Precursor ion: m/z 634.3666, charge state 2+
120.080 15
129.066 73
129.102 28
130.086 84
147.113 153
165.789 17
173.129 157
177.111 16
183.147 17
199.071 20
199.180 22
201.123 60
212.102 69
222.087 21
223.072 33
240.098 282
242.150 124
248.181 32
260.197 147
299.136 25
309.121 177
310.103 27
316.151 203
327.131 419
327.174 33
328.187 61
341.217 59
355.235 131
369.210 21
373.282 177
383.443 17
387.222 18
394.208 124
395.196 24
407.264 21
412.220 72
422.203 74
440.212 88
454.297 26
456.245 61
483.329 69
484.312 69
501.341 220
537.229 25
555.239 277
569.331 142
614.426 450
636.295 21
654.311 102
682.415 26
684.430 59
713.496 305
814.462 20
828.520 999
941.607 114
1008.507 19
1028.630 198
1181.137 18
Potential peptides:
* [-17.0265]-QQSLDVIQLLK | confident
Chemical formula: C57H98N14O18
Theoretical neutral mass: 1266.7184 Da
Error: +0.2 ppm
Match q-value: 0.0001
Measured neutral mass: 1266.719 Da
Peak assignments:
828.520 y7
614.426 y5
327.131 b3
713.496 y6
240.098 b2
555.239 b5
501.341 y4
316.151 int(SLD)
1028.630 y9
309.121 b3-H2O
373.282 y3
173.129 int(SL-CO)
147.113 y1
260.197 y2
355.235 int(IQL)
242.150 int(IQ)
941.607 y8
654.311 b6
440.212 b4
130.086 y1-NH3
422.203 b4-H2O
412.220 a4
212.102 a2
484.312 y4-NH3
483.329 y4-H2O
456.245 int(DVIQ)
328.187 int(LDV)
201.123 int(SL)
341.217 int(VIQ)
223.072 b2-NH3
129.102 y1-H2O
310.103 b3-NH3
537.229 b5-H2O
299.136 a3
222.087 b2-H2O
636.295 b6-H2O

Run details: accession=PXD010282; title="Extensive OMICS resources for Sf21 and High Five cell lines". Species listed for the study: Spodoptera frugiperda and Trichoplusia ni. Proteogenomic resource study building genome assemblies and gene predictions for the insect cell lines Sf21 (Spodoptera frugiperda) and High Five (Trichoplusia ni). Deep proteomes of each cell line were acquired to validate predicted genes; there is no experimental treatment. Sample conditions: strain: High Five; material: cells; extract: tryptic peptides, high pH reversed-phase prefractionated; method: MaxQuant Andromeda peak list, HCD FTMS. The protease used was trypsin. The software merged each recognised isotope cluster into one peak at charge 1.